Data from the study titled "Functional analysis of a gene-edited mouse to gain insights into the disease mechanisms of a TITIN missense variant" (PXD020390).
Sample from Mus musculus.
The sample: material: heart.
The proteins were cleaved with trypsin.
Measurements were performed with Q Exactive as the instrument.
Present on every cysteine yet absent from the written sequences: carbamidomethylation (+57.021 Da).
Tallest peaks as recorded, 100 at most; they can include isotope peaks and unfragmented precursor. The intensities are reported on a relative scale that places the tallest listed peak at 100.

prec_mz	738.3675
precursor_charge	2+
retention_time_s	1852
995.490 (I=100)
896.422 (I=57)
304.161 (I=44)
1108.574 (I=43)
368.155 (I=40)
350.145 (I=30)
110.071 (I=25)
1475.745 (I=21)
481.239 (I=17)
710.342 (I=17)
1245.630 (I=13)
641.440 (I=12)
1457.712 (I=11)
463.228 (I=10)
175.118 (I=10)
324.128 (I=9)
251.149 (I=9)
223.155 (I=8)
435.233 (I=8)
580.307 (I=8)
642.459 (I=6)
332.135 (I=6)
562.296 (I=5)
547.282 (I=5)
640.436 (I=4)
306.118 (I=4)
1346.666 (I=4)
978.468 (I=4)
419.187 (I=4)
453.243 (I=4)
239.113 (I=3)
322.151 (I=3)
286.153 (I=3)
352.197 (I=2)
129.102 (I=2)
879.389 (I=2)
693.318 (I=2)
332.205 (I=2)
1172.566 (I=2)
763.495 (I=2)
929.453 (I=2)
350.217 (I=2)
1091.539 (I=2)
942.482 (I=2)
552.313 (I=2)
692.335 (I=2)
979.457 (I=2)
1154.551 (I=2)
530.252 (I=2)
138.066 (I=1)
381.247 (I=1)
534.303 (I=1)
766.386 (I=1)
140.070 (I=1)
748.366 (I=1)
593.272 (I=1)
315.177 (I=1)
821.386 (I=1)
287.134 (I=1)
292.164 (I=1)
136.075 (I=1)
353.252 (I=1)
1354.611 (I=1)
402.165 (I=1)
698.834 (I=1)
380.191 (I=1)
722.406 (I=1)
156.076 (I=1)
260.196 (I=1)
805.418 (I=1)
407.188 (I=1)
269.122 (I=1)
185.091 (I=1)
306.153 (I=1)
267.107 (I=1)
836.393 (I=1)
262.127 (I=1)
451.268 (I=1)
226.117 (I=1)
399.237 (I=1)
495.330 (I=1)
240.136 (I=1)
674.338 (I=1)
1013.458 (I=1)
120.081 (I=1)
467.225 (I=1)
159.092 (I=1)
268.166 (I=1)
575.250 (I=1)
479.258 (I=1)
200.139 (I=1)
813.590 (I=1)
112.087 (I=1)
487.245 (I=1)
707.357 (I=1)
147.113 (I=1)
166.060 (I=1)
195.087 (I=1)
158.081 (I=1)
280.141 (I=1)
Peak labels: 175.118: y1, 304.161: y2, 419.187: y3, 547.282: y4, 710.342: y5, 896.422: y6, 995.490: y7, 1108.574: y8, 1245.630: y9, 368.155: b3, 481.239: b4, 580.307: b5, 766.386: b6, 929.453: b7, 1172.566: b9, 286.153: y2-H2O, 287.134: y2-NH3, 402.165: y3-NH3, 530.252: y4-NH3, 692.335: y5-H2O, 693.318: y5-NH3, 879.389: y6-NH3, 978.468: y7-NH3, 1091.539: y8-NH3, 350.145: b3-H2O, 463.228: b4-H2O, 562.296: b5-H2O, 1154.551: b9-H2O, 453.243: a4, 552.313: a5, 223.155: internal-HI-CO, 239.113: internal-TH, 251.149: internal-HI, 292.164: internal-YK, 350.217: internal-HIV, 352.197: internal-THI, 399.237: internal-IVW, 407.188: internal-YKD, 451.268: internal-THIV, 593.272: internal-WYKD, 110.071: Imm-H, 112.087: Imm-R-NH3, 136.075: Imm-Y, 159.092: Imm-W
Call: ETHIVWYKDER, very strong, 99%
Calculated mass: 1474.7205 Da; Precursor error: -0.0 ppm; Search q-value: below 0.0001; Protein: Myomesin-1 (Myom1, Q62234)